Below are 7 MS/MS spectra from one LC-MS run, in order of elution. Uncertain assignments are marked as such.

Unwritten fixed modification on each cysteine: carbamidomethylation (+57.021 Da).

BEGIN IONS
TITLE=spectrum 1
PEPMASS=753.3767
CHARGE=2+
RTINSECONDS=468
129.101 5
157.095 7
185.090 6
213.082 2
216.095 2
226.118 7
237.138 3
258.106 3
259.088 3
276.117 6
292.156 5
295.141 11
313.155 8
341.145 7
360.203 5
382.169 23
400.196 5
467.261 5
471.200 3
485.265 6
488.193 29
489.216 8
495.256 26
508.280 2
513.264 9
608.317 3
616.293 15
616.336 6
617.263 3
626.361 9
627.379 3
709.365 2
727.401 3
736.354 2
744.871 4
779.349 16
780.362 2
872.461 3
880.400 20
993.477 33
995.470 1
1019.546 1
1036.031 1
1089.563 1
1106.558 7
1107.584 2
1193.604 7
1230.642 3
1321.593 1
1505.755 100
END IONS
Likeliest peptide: SPQSIITYKPDQE
Estimated confidence: 99%
Other possibilities: -
Molecular formula: C66H104N16O24
Peak assignments:
  276.117 y2 +QE
  488.193 y4 +PD
  616.293 y5 +K
  779.349 y6 +Y
  880.400 y7 +T
  993.477 y8 +I
  1106.558 y9 +I
  1193.604 y10 +S
  185.090 b2 +SP
  313.155 b3 +Q
  513.264 b5 +SI
  626.361 b6 +I
  727.401 b7 +T
  1230.642 b11
  258.106 y2-H2O
  259.088 y2-NH3
  1089.563 y9-NH3
  295.141 b3-H2O
  382.169 b4-H2O
  495.256 b5-H2O
  872.461 b8-H2O
  157.095 a2
  744.871 p-NH3++
  216.095 internal QS
  226.118 internal PQ
  341.145 internal PDQ

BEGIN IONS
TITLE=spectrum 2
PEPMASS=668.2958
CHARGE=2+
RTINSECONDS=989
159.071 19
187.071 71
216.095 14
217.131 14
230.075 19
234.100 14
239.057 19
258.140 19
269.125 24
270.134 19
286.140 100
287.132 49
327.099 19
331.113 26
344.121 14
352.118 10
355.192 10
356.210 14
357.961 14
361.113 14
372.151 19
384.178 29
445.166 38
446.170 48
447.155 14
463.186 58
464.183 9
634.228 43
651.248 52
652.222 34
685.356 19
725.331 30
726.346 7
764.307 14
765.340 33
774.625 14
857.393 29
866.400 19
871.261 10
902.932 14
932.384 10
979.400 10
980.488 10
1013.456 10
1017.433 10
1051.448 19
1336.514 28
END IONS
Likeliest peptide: DAVANTLGMGGDNT
Estimated confidence: 65%
Other possibilities: something unlisted (prob. 35%)
Peak assignments:
  463.186 y5
  651.248 y7 +GM
  979.400 y10 +NTL
  187.071 b2 +DA
  286.140 b3 +V
  685.356 b7
  216.095 y2-H2O
  445.166 y5-H2O
  258.140 a3
  344.121 internal GGDN

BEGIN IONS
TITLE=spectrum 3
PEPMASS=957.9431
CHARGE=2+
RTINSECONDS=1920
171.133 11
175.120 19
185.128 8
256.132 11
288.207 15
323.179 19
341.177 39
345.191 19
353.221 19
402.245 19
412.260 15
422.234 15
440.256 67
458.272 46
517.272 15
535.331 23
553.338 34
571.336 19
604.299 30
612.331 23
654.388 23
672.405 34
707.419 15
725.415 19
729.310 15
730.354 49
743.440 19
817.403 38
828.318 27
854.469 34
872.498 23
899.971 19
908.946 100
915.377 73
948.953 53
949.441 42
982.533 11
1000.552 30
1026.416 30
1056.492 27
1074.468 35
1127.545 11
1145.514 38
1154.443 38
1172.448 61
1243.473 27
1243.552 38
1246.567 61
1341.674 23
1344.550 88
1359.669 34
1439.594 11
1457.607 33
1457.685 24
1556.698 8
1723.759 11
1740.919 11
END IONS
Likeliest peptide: ALSSVLTAEQSGS(+79.97)SDNLR
Estimated confidence: 70%
Other possibilities: ALSSVLTAEQSGSS(+79.97)DNLR (prob. 20%); ALSSVLTAEQS(+79.97)GSSDNLR (prob. 5%)
The site of the modification is ambiguous.
Peak assignments (top candidate):
  175.120 y1 +R
  288.207 y2 +L
  402.245 y3 +N
  517.272 y4 +D
  604.299 y5 +S
  828.318 y7 +GS(+79.97)
  1172.448 y10 +EQS
  1243.473 y11 +A
  1344.550 y12 +T
  1457.607 y13 +L
  729.310 y13++
  1556.698 y14 +V
  185.128 b2 +AL
  571.336 b6
  672.405 b7 +T
  743.440 b8 +A
  730.354 y7-H3PO4
  1074.468 y10-H3PO4
  1154.443 y10-H2O
  1145.514 y11-H3PO4
  1246.567 y12-H3PO4
  1359.669 y13-H3PO4
  1439.594 y13-H2O
  341.177 b4-H2O
  440.256 b5-H2O
  553.338 b6-H2O
  654.388 b7-H2O
  725.415 b8-H2O
  854.469 b9-H2O
  982.533 b10-H2O
  1127.545 b12-NH3
  1723.759 b17-NH3
  908.946 p-H3PO4++
  948.953 p-H2O++
  949.441 p-NH3++

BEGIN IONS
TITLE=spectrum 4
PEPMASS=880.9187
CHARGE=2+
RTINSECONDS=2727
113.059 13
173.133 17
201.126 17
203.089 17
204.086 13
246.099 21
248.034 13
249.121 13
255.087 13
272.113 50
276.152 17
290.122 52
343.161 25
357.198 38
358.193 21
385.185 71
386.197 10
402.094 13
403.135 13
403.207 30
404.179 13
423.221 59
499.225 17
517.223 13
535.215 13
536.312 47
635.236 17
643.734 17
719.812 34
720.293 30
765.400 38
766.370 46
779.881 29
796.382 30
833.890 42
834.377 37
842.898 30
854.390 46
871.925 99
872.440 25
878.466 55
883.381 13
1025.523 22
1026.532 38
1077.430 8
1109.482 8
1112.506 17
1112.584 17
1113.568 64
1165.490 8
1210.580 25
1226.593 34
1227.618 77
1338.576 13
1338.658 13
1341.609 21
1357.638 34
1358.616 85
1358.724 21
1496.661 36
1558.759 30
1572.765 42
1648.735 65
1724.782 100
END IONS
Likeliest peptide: AMSIMNSFIN(+0.98)DIFEK
Estimated confidence: 85%
Other possibilities: something unlisted (prob. 15%)
Molecular formula: C78H121N17O25S2
Peak assignments:
  276.152 y2 +EK
  423.221 y3 +F
  536.312 y4 +I
  766.370 y6 +N(+0.98)D
  1026.532 y8 +FI
  1113.568 y9 +S
  1227.618 y10 +N
  1358.616 y11 +M
  1558.759 y13 +SI
  779.881 y13++
  203.089 b2 +AM
  290.122 b3 +S
  403.207 b4 +I
  1210.580 y10-NH3
  1341.609 y11-NH3
  272.113 b3-H2O
  385.185 b4-H2O
  871.925 p-H2O++

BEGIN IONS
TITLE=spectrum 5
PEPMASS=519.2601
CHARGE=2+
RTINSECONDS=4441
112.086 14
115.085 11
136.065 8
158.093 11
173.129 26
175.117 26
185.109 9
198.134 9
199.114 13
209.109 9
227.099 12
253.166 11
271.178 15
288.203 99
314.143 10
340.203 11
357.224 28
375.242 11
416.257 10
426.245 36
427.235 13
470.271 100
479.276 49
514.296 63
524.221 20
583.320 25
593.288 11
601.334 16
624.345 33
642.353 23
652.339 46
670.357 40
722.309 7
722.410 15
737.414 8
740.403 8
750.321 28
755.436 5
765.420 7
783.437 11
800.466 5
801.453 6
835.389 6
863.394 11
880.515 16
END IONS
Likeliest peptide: SLRS(+79.97)PEIR
Estimated confidence: 95%
Other possibilities: -
Molecular formula: C40H73N14O16P
Peak assignments:
  175.117 y1 +R
  288.203 y2 +I
  514.296 y4 +PE
  357.224 b3 +SLR
  524.221 b4 +S(+79.97)
  750.321 b6 +PE
  863.394 b7 +I
  158.093 y1-NH3
  271.178 y2-NH3
  583.320 y5-H3PO4
  340.203 b3-NH3
  426.245 b4-H3PO4
  652.339 b6-H3PO4
  765.420 b7-H3PO4
  173.129 a2
  470.271 p-H3PO4++
  112.086 imm(R-NH3)

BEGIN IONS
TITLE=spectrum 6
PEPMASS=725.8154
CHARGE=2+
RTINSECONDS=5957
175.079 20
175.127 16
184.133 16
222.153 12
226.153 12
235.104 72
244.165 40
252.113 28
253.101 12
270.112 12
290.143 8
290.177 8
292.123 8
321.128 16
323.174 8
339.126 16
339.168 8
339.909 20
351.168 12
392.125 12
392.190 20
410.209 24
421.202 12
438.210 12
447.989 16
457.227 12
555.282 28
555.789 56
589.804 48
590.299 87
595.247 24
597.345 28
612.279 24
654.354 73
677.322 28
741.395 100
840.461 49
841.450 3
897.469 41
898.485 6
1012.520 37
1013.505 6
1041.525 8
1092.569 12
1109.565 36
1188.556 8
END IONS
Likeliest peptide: S(+79.97)SSPN(+0.98)GVSGPPLDR
Estimated confidence: 65%
Other possibilities: something unlisted (prob. 35%)
Peak assignments:
  290.143 y2 +DR
  597.345 y5 +PPL
  654.354 y6 +G
  741.395 y7 +S
  840.461 y8 +V
  897.469 y9 +G
  1012.520 y10 +N(+0.98)
  1109.565 y11 +P
  555.282 y11++
  589.804 y12-H2O++
  339.168 internal SGPP

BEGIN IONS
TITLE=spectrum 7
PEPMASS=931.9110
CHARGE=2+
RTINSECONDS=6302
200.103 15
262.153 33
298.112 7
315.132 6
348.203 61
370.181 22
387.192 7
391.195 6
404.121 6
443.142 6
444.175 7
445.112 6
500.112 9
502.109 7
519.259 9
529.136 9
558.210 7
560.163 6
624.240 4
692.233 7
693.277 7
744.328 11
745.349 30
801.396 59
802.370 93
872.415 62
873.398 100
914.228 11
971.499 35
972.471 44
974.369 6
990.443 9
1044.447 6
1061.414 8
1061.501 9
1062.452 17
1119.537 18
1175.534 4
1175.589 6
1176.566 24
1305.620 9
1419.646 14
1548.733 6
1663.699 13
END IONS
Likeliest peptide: AQDQDEGFVAGPEQQ(+0.98)SR
Estimated confidence: 95%
Other possibilities: -
Molecular formula: C76H115N23O32
Peak assignments:
  262.153 y2 +SR
  391.195 y3 +Q(+0.98)
  519.259 y4 +Q
  745.349 y6 +PE
  802.370 y7 +G
  873.398 y8 +A
  972.471 y9 +V
  1119.537 y10 +F
  1176.566 y11 +G
  1305.620 y12 +E
  1663.699 y15 +DQD
  200.103 b2 +AQ
  315.132 b3 +D
  558.210 b5 +QD
  1044.447 b10-NH3

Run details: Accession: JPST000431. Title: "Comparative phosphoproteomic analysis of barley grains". Sample details: organism: Hordeum vulgare; material: seed embryo; extract: phosphopeptide enrichment (HAMMOC). Protease: trypsin. The peptides were measured on TripleTOF 5600.